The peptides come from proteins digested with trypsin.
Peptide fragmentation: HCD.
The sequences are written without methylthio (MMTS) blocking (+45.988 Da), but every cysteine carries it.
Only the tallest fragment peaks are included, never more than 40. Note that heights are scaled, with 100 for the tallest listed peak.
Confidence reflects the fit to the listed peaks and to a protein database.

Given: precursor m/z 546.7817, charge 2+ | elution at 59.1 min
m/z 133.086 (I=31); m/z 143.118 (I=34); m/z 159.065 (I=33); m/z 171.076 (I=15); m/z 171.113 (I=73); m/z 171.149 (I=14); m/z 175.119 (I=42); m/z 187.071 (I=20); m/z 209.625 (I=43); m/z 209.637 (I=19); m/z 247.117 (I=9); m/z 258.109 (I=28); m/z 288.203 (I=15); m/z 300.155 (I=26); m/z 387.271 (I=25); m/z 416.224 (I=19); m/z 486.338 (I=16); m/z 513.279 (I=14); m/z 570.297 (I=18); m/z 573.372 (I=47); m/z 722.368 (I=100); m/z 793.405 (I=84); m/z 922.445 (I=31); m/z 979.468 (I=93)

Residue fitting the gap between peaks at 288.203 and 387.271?
It works out to 99.068, which fits valine (V) (residue mass 99.068).

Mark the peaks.
175.119 -> y1 | 288.203 -> y2 | 387.271 -> y3 | 486.338 -> y4 | 573.372 -> y5 | 722.368 -> y6 | 793.405 -> y7 | 922.445 -> y8 | 979.468 -> y9 | 171.113 -> b2 | 300.155 -> b3 | 143.118 -> a2 | 187.071 -> internal GE | 258.109 -> internal GEA

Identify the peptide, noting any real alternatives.
LGEACSVVLR, probability 99%

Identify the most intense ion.
m/z 722.368 = y6; the last 6 residues (CSVVLR), charge 1+.